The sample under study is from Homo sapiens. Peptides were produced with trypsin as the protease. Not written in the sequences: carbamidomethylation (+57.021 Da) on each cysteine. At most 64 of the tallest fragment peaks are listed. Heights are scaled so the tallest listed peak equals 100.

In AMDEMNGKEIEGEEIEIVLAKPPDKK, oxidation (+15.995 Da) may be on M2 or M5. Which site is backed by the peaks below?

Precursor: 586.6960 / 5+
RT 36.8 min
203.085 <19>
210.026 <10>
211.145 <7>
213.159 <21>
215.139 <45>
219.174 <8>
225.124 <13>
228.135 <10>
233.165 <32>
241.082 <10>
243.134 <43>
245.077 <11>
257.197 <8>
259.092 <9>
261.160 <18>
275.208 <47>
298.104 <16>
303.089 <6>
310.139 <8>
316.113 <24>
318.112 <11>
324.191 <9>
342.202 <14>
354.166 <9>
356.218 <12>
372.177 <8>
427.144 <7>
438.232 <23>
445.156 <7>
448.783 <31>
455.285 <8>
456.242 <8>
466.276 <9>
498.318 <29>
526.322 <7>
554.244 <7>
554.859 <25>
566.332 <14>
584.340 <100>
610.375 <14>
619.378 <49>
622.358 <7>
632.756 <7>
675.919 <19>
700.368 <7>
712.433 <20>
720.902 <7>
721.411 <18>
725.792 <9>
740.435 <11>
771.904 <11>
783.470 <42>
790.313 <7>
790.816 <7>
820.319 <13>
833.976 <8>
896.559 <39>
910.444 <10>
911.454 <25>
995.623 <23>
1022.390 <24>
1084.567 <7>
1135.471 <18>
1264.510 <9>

It is M5, and not M2, that fits b2 at 203.085 and b3 at 318.112. The location is M5: AMDEM[Oxidation]NGKEIEGEEIEIVLAKPPDKK.

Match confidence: very high
Ions assigned: b2 (203.085) | IV internal (213.159) | EI-CO internal (215.139) | EI-H2O internal (225.124) | EE-H2O internal (241.082) | EI internal (243.134) | DE internal (245.077) | y2-H2O (257.197) | EE internal (259.092) | y2 (275.208) | EGE-H2O internal (298.104) | PPD internal (310.139) | EGE internal (316.113) | b3 (318.112) | EIV-H2O internal (324.191) | EIV internal (342.202) | EIE-H2O internal (354.166) | IEI internal (356.218) | EIE internal (372.177) | KPPD internal (438.232) | EGEE internal (445.156) | y8²⁺ (448.783) | IEIV internal (455.285) | y9²⁺ (498.318) | y10²⁺ (554.859) | y5-H2O (566.332) | y5 (584.340) | y11-H2O²⁺ (610.375) | y11²⁺ (619.378) | b11²⁺ (632.756) | y12²⁺ (675.919) | y6 (712.433) | b13²⁺ (725.792) | y13²⁺ (740.435) | y7 (783.470) | b14²⁺ (790.313) | b14²⁺ 13C (790.816) | y8 (896.559) | y9 (995.623) | b9 (1022.390) | b10 (1135.471) | b11 (1264.510)